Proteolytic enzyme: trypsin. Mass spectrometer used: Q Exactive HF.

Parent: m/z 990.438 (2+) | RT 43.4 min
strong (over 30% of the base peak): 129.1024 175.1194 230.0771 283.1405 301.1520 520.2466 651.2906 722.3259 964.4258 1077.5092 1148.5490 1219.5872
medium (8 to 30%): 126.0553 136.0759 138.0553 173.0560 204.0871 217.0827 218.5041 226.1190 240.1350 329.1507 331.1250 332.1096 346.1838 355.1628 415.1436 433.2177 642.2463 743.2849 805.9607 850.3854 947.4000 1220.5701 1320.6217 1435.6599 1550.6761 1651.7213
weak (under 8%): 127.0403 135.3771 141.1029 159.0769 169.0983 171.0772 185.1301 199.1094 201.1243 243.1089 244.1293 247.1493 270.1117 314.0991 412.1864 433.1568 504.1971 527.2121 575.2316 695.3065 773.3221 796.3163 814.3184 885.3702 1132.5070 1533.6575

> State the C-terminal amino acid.
R, that is, arginine.

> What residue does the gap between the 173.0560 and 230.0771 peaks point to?
The spacing comes out at 57.0211. That corresponds to glycine (G), residue mass 57.0215.

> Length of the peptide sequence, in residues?
20 residues long.

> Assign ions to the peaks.
* 173.0560 = b2
* 175.1194 = y1
* 185.1301 = int AI
* 201.1243 = int VT
* 217.0827 = int TD
* 226.1190 = int TAA-H2O
* 230.0771 = b3
* 243.1089 = int NQ
* 244.1293 = int TAA
* 314.0991 = int TDD-H2O
* 332.1096 = int TDD
* 346.1838 = y3
* 412.1864 = b5-H2O
* 433.1568 = int TDDT
* 433.2177 = y4
* 520.2466 = y5
* 527.2121 = b6-H2O
* 651.2906 = y6
* 722.3259 = y7
* 743.2849 = b8-H2O
* 814.3184 = b9-H2O
* 850.3854 = y8
* 947.4000 = y9-NH3
* 964.4258 = y9
* 1077.5092 = y10
* 1148.5490 = y11
* 1219.5872 = y12
* 1320.6217 = y13
* 1435.6599 = y14
* 1533.6575 = y15-NH3
* 1550.6761 = y15
* 1651.7213 = y16

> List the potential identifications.
GDGVTDDTAAINQAMSSGNR - confident

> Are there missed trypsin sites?
No missed cleavages.

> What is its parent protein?
Glucan 1,3-beta-glucosidase (IFM53868_00110, A0ABQ0ZZ86, Aspergillus udagawae), residues 77 to 96 (not unique: other genes encoding it, 6).

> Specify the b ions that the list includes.
b2 and b3.